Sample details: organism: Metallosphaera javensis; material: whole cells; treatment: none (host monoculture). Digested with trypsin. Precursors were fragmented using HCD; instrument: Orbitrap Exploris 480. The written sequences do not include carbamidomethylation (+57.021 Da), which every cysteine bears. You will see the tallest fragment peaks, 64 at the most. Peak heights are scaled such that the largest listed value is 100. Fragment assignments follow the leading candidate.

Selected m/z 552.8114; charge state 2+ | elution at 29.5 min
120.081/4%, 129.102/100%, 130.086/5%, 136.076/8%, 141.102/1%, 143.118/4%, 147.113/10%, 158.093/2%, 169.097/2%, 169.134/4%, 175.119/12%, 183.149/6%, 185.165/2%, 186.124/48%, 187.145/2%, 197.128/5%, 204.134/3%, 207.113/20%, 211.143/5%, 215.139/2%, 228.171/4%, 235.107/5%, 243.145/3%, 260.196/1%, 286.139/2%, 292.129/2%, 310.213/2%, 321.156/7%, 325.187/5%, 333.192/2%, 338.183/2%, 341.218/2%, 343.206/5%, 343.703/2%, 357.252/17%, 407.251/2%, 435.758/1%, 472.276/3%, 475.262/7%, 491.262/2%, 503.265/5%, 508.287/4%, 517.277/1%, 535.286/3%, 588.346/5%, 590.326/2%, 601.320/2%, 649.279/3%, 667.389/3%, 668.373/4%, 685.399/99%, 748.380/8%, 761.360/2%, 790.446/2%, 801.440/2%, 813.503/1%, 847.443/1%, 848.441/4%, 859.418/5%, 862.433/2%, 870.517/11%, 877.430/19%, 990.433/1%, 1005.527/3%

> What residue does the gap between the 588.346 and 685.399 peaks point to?
gap=97.053; residue=proline (P); residue mass=97.053

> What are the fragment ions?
{"y1": 175.119, "y5": 475.262, "y6": 588.346, "y7": 685.399, "y7 2+": 343.206, "y8 2+": 407.251, "y9": 870.517, "y9 2+": 435.758, "b2": 235.107, "b3": 292.129, "b5": 517.277, "y1-NH3": 158.093, "y7-H2O": 667.389, "y7-NH3": 668.373, "a2": 207.113, "FGK internal": 333.192, "imm(F)": 120.081}

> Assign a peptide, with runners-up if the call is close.
SFGKPIGTAAR (prob. 99%)

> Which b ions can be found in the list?
b2, b3 and b5.